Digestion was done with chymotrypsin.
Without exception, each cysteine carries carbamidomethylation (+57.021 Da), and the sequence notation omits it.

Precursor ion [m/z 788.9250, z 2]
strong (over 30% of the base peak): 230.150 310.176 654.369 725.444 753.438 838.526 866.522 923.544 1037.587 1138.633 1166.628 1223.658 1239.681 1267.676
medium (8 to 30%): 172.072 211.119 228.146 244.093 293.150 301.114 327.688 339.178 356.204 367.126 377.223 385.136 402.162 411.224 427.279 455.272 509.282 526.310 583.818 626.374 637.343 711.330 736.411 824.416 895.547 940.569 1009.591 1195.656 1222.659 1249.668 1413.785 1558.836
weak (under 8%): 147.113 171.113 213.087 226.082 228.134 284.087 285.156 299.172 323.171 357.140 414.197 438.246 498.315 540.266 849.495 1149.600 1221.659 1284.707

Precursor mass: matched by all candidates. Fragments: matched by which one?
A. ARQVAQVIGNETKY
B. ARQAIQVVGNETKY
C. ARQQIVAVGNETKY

Select A (ARQVAQVIGNETKY). Totals of matched b and y ions: 19 for A, 13 for B and 13 for C.

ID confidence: 99%
Peak identities: 171.113 is internal-VA; 172.072 is internal-GN; 211.119 is b2-NH3; 226.082 is internal-NE-H2O; 228.134 is internal-QV; 228.146 is b2; 230.150 is internal-TK; 244.093 is internal-NE; 285.156 is internal-IGN; 293.150 is y2-NH3; 299.172 is internal-QVA; 301.114 is internal-GNE; 310.176 is y2; 339.178 is b3-NH3; 356.204 is b3; 377.223 is b7(2+); 402.162 is internal-GNET; 411.224 is y3; 414.197 is internal-IGNE; 427.279 is a4; 438.246 is b4-NH3; 455.272 is b4; 498.315 is a5; 509.282 is b5-NH3; 526.310 is b5; 540.266 is y4; 583.818 is b11(2+); 626.374 is a6; 637.343 is b6-NH3; 654.369 is b6; 711.330 is y6; 725.444 is a7; 736.411 is b7-NH3; 753.438 is b7; 824.416 is y7; 838.526 is a8; 849.495 is b8-NH3; 866.522 is b8; 895.547 is a9; 923.544 is b9; 1009.591 is a10; 1037.587 is b10; 1138.633 is a11; 1149.600 is b11-NH3; 1166.628 is b11; 1221.659 is y11; 1239.681 is a12; 1249.668 is b12-H2O; 1267.676 is b12